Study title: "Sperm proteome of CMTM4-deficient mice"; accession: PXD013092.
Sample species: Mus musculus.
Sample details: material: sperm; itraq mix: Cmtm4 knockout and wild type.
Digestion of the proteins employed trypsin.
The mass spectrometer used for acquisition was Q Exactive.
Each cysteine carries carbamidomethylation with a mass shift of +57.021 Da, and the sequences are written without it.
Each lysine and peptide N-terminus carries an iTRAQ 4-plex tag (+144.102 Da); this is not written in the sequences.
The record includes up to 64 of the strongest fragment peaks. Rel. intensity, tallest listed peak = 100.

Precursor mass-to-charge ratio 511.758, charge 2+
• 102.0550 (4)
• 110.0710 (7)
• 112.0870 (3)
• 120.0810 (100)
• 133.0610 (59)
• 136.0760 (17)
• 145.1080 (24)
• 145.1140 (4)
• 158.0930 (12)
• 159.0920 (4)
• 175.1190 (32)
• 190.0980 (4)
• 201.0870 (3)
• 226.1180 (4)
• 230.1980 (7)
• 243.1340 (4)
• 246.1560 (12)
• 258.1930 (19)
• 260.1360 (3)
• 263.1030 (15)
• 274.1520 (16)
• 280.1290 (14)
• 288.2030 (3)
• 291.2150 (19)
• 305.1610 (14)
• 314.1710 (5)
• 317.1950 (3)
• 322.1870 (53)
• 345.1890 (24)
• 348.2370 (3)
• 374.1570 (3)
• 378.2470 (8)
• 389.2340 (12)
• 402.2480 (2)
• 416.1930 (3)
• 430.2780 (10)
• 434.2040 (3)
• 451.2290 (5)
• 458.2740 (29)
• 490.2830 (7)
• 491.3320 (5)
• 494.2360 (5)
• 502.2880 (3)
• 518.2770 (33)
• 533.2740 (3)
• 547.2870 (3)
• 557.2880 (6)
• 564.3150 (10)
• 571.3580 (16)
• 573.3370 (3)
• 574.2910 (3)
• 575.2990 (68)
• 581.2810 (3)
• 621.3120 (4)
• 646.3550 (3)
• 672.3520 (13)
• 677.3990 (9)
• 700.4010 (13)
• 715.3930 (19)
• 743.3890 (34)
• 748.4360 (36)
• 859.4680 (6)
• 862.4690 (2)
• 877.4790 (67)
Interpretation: IMEGPAFN
Confidence: very strong, 99%
Modifications: only the fixed ones
Theoretical neutral mass: 1021.5025 Da
Backbone bonds with an ion: 7 of 7
Organism: Mus musculus
Specificity: one end was not made by the enzyme
Order taken from the database: none
Ion assignments:
• 102.0550 (4) "immonium E"
• 110.0710 (7) "unassigned"
• 112.0870 (3) "unassigned"
• 120.0810 (100) "immonium F"
• 133.0610 (59) "y1"
• 136.0760 (17) "unassigned"
• 145.1080 (24) "cleaved tag"
• 145.1140 (4) "unassigned"
• 158.0930 (12) "unassigned"
• 159.0920 (4) "unassigned"
• 175.1190 (32) "unassigned"
• 190.0980 (4) "unassigned"
• 201.0870 (3) "unassigned"
• 226.1180 (4) "int. GPA"
• 230.1980 (7) "a1"
• 243.1340 (4) "unassigned"
• 246.1560 (12) "unassigned"
• 258.1930 (19) "b1"
• 260.1360 (3) "unassigned"
• 263.1030 (15) "y2-NH3"
• 274.1520 (16) "unassigned"
• 280.1290 (14) "y2"
• 288.2030 (3) "unassigned"
• 291.2150 (19) "unassigned"
• 305.1610 (14) "unassigned"
• 314.1710 (5) "unassigned"
• 317.1950 (3) "unassigned"
• 322.1870 (53) "unassigned"
• 345.1890 (24) "unassigned"
• 348.2370 (3) "unassigned"
• 374.1570 (3) "unassigned"
• 378.2470 (8) "unassigned"
• 389.2340 (12) "b2"
• 402.2480 (2) "unassigned"
• 416.1930 (3) "unassigned"
• 430.2780 (10) "unassigned"
• 434.2040 (3) "unassigned"
• 451.2290 (5) "unassigned"
• 458.2740 (29) "unassigned"
• 490.2830 (7) "a3"
• 491.3320 (5) "unassigned"
• 494.2360 (5) "unassigned"
• 502.2880 (3) "unassigned"
• 518.2770 (33) "b3"
• 533.2740 (3) "unassigned"
• 547.2870 (3) "unassigned"
• 557.2880 (6) "b4-H2O"
• 564.3150 (10) "unassigned"
• 571.3580 (16) "unassigned"
• 573.3370 (3) "unassigned"
• 574.2910 (3) "unassigned"
• 575.2990 (68) "b4"
• 581.2810 (3) "unassigned"
• 621.3120 (4) "unassigned"
• 646.3550 (3) "unassigned"
• 672.3520 (13) "b5"
• 677.3990 (9) "unassigned"
• 700.4010 (13) "unassigned"
• 715.3930 (19) "a6"
• 743.3890 (34) "b6"
• 748.4360 (36) "unassigned"
• 859.4680 (6) "unassigned"
• 862.4690 (2) "unassigned"
• 877.4790 (67) "unassigned"